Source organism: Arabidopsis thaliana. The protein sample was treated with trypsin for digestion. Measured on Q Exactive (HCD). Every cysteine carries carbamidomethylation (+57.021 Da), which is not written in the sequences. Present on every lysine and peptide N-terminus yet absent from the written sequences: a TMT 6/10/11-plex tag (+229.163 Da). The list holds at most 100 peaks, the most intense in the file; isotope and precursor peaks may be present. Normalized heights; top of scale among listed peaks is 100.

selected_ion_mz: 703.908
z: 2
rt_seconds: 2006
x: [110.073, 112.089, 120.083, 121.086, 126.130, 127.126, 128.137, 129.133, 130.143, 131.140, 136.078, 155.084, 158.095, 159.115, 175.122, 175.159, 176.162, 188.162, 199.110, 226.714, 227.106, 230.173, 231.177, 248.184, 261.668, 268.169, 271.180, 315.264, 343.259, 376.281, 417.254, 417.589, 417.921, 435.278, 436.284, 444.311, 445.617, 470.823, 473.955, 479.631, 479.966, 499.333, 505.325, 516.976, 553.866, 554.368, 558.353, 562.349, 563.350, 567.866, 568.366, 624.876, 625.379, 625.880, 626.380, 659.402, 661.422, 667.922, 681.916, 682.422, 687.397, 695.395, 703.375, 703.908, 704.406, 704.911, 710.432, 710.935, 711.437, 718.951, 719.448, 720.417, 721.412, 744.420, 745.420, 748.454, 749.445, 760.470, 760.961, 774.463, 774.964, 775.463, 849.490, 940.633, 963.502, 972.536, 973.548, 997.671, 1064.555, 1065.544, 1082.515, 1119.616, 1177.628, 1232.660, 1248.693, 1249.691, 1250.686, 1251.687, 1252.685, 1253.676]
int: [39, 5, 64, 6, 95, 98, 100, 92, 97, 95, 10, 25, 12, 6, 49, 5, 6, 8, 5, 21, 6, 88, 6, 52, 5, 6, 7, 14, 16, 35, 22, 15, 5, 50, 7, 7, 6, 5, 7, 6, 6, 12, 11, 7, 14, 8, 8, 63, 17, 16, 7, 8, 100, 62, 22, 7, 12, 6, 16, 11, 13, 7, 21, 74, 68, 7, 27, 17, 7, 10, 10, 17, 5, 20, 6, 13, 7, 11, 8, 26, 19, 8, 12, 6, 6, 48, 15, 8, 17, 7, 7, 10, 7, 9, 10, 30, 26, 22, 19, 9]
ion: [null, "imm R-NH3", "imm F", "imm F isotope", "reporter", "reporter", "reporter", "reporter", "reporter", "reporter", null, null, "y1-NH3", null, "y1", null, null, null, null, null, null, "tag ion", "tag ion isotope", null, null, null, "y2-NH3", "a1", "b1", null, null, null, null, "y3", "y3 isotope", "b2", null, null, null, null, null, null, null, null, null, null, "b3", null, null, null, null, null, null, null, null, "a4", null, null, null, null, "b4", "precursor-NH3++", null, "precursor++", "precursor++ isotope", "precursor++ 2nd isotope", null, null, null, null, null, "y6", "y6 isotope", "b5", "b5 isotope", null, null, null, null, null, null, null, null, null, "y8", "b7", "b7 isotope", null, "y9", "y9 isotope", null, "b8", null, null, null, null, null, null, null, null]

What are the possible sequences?
LTNEGIDFLR
Estimated confidence: secure
Alternative assignments: none

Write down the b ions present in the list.
b1, b2, b3, b4, b5, b7 and b8.

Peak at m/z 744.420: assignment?
The peak at m/z 744.420 comes from b5, that is, the first 5 residues (LTNEG), charge 1+.

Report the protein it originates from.
Small ribosomal subunit protein eS10y (RPS10B, Q9FFS8), residues 69 to 78.